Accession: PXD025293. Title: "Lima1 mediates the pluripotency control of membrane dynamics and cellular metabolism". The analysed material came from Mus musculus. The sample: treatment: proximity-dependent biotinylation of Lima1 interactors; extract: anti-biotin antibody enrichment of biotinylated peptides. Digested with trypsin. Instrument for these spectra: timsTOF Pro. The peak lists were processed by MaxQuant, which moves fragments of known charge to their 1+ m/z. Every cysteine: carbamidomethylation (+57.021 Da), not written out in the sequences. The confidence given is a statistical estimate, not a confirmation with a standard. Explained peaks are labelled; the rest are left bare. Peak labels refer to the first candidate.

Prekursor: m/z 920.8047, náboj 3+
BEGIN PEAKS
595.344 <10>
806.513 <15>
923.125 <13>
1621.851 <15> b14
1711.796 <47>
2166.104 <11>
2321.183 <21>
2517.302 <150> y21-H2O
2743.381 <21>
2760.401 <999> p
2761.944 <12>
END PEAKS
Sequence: (-17.03)-QNHIHGTLLQVFHLLQAYITDCR, 0.60
Precursor neutral mass: 2759.392 Da